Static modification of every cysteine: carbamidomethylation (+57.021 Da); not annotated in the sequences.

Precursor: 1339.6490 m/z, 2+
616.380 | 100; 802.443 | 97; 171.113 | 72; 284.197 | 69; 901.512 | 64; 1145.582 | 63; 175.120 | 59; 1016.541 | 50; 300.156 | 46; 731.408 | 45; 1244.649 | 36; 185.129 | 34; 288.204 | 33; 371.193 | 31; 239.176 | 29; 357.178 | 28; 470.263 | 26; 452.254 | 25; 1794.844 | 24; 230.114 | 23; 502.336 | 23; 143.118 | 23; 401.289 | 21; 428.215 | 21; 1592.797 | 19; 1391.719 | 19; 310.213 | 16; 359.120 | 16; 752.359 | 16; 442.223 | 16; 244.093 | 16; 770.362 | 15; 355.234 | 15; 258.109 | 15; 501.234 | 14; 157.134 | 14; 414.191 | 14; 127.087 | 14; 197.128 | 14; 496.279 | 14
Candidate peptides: {"VALADAGDGISDSNFVEDVADNTILR as its M+1 isotope": "90%"}
PTMs: none | Formula: C113H181N31O44 | From protein: Leucine--tRNA ligase, cytoplasmic (leu-6, P10857) | Taxon: Neurospora crassa | Order not fixed by the main ion series: V1-A2, A6-G9, S11-D12, S13-N14
Peaks accounted for: 143.12 a2 | 157.13 internal AL-CO | 171.11 b2 | 175.12 y1 | 185.13 internal AL | 244.09 internal DAG | 258.11 internal ADA | 284.20 b3 | 288.20 y2 | 300.16 internal LAD | 355.23 b4 | 359.12 internal DAGD | 371.19 internal ALAD | 401.29 y3 | 452.25 b5-H2O | 470.26 b5 | 502.34 y4 | 616.38 y5 | 731.41 y6 | 752.36 b9-H2O | 770.36 b9 | 802.44 y7 | 901.51 y8 | 1016.54 y9 | 1145.58 y10 | 1244.65 y11 | 1391.72 y12 | 1592.80 y14 | 1794.84 y16

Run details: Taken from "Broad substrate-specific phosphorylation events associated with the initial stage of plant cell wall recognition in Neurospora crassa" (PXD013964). Organism(s): Neurospora crassa. Recorded for this sample: strain: FGSC 2489; genotype: wild type; medium: Vogel's salts, pre-grown on 2% sucrose; treatment: cellobiose; dose: 0.5%; time: 2 minute. enzyme=trypsin. These spectra were measured on Q Exactive.